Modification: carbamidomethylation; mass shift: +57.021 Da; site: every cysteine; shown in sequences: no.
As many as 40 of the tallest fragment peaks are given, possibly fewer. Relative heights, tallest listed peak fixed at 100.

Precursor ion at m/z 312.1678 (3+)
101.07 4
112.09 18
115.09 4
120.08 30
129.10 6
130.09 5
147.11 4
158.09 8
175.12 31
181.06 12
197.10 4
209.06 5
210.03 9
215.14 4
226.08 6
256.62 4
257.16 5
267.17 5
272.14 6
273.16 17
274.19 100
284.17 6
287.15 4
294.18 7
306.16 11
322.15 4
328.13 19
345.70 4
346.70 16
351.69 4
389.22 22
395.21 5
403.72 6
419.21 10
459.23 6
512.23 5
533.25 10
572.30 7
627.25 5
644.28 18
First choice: QNFRDVR (prob. 99%)
Modifications: none; Molecular formula: C39H63N15O12; Monoisotopic mass: 933.4781 Da; Explained intensity: 72%; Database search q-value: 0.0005; From protein: Major vault protein (MVP, Q3SYU9); Protein positions: 233-239; Species: Bos taurus
Peak assignments: 101.07 a1 | 112.09 imm(R-NH3) | 120.08 imm(F) | 158.09 y1-NH3 | 175.12 y1 | 226.08 b2-NH3 | 257.16 y2-NH3 | 272.14 internal-RD | 273.16 y4++ | 274.19 y2 | 306.16 prec-H2O+++ | 322.15 b5-H2O++ | 346.70 y5++ | 389.22 y3 | 395.21 y6-NH3++ | 403.72 y6++ | 419.21 internal-FRD | 533.25 internal-NFRD | 644.28 b5-NH3

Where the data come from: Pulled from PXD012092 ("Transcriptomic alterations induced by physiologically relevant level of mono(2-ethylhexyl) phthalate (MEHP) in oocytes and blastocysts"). The specimen is from Bos taurus. Conditions of this sample: material: in vitro matured oocytes (pool of 200). The sample was digested using trypsin. Data were collected on Q Exactive.